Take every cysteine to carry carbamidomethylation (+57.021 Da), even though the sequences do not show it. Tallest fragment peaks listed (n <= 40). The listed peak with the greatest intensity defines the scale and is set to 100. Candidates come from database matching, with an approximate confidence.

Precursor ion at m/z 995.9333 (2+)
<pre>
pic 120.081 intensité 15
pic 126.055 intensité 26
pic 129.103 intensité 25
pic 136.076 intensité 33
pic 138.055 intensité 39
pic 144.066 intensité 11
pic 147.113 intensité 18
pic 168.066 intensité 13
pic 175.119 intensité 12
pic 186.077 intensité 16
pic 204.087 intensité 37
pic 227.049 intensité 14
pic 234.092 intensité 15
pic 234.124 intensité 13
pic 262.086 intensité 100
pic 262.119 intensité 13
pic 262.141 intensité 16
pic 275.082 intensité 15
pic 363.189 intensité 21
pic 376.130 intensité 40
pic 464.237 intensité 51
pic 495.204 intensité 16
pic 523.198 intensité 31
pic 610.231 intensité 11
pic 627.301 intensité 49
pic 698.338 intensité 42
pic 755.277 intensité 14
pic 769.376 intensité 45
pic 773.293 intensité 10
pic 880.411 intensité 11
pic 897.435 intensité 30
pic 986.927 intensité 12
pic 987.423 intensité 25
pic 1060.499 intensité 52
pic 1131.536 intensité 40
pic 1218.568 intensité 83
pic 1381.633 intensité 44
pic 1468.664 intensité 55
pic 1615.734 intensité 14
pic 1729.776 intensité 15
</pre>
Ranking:
- TCNFSYSAYQAAYTTDK | 99%
Modifications: only the fixed ones
Molecular formula: C87H123N21O31S
Share of listed intensity explained: 85%
Bonds covered: 15 of 16
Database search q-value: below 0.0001
Protein's organism: Bombyx mori
Residues the ladder does not order: T1-C2
Matched peaks: 147.113 y1 +K, 262.141 y2 +D, 363.189 y3 +T, 464.237 y4 +T, 627.301 y5 +Y, 698.338 y6 +A, 769.376 y7 +A, 897.435 y8 +Q, 1060.499 y9 +Y, 1131.536 y10 +A, 1218.568 y11 +S, 1381.633 y12 +Y, 1468.664 y13 +S, 1615.734 y14 +F, 1729.776 y15 +N, 262.086 b2 +TC, 376.130 b3 +N, 523.198 b4 +F, 610.231 b5 +S, 773.293 b6 +Y, 129.103 y1-H2O, 880.411 y8-NH3, 755.277 b6-H2O, 234.092 a2, 495.204 a4, 986.927 precursor-H2O²⁺, 987.423 precursor-NH3²⁺, 234.124 NF-CO internal, 262.119 NF internal, 275.082 CN internal, 120.081 imm(F), 136.076 imm(Y)

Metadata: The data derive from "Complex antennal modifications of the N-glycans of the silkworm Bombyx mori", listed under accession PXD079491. The material is from Bombyx mori. The proteins underwent trypsin digestion. Mass spectrometer: Q Exactive HF. Fragmentation method: HCD.